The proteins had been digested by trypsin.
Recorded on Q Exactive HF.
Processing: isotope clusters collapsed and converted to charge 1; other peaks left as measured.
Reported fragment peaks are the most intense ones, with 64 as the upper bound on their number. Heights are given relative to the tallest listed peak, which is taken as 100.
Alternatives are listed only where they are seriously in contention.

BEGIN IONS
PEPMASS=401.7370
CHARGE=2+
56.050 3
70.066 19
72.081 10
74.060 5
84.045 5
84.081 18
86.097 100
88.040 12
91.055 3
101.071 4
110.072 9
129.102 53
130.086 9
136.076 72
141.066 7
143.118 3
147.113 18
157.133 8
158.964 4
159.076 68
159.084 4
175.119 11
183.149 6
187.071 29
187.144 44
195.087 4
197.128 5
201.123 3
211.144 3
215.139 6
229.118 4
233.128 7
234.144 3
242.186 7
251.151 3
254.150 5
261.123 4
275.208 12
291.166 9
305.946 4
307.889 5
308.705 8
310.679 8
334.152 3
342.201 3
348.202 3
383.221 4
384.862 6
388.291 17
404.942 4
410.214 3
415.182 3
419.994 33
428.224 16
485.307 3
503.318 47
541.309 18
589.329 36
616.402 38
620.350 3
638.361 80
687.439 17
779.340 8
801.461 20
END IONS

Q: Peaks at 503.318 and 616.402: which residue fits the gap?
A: Observed difference: 113.084. Matching residue: leucine or isoleucine (L/I). Residue mass: 113.084.

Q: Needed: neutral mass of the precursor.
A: Subtract 1.00728 from the m/z and multiply the result by 2: 801.459 Da.

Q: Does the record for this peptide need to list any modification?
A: None to report.

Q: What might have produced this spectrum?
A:
- DAIDLKK (confidence 0.99)

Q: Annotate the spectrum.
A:
  86.097 imm L/I
  159.076 a2
  129.102 y1-H2O
  503.318 y4
  616.402 y5
  187.071 b2
  147.113 y1
  84.081 imm K-NH3
  388.291 y3
  687.439 y6
  88.040 a1
  275.208 y2
  130.086 y1-NH3
  308.705 y5 2+
  242.186 internal LK
  229.118 internal ID
  485.307 y4-H2O
  415.182 b4
  201.123 internal ID-CO
  342.201 internal IDL

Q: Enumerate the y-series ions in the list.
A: y1, y2, y3, y4, y5 and y6.